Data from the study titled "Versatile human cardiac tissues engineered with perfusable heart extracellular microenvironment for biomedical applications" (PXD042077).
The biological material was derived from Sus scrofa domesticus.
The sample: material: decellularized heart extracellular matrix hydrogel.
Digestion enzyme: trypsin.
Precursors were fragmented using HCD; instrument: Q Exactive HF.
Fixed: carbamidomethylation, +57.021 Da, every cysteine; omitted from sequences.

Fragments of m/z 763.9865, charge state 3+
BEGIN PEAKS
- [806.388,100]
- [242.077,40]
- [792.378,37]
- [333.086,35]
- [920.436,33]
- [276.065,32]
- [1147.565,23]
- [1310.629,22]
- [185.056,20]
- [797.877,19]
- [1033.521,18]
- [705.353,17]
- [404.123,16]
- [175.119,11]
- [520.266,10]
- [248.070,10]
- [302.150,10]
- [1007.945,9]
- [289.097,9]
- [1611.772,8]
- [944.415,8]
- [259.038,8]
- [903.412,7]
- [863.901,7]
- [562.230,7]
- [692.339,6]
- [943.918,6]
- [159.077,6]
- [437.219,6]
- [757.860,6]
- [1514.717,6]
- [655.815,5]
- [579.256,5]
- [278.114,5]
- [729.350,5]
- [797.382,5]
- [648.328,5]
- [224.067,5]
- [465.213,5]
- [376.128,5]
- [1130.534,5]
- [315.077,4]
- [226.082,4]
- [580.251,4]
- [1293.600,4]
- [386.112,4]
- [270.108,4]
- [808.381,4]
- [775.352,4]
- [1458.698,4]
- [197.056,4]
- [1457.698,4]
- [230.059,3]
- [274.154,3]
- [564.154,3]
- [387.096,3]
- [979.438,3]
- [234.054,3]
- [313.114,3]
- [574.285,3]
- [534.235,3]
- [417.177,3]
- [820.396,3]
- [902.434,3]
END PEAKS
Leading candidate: DCGACDPGFYNLQSGQGCKR
Confidence: 0.99
Mods: only the fixed ones
Elemental formula: C92H140N30O33S3
Calculated mass: 2288.9361 Da
Precursor mass error: +0.7 ppm
Matched intensity: 81%
Cleavages seen: 16 of 19
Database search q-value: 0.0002
Measured neutral mass: 2288.938 Da
Residues whose order the peaks leave open: D1-C2, G17-K19
Matched peaks: [(806.388, "y14^2"), (792.378, "y7"), (333.086, "b3"), (920.436, "y8"), (276.065, "b2"), (1147.565, "y10"), (1310.629, "y11"), (797.877, "y14-NH3^2"), (1033.521, "y9"), (705.353, "y6"), (404.123, "b4"), (175.119, "y1"), (520.266, "y4"), (248.070, "a2"), (302.150, "internal PGF"), (1007.945, "y18^2"), (289.097, "internal CGA"), (1611.772, "y14"), (944.415, "y16^2 M+1"), (903.412, "y8-NH3"), (863.901, "y15^2"), (692.339, "internal PGFYNL"), (943.918, "y16^2"), (757.860, "y13^2"), (1514.717, "y13"), (655.815, "y11^2"), (579.256, "internal PGFYN"), (278.114, "internal YN"), (729.350, "y12^2"), (797.382, "y14-H2O^2"), (648.328, "y5"), (465.213, "internal PGFY"), (376.128, "a4"), (1130.534, "y10-NH3"), (315.077, "b3-H2O"), (1293.600, "y11-NH3"), (386.112, "b4-H2O"), (270.108, "internal DPG"), (775.352, "y7-NH3"), (1458.698, "y12 M+1"), (1457.698, "y12"), (564.154, "b5"), (979.438, "y17^2"), (574.285, "y10^2"), (417.177, "internal DPGF"), (902.434, "y8-H2O")]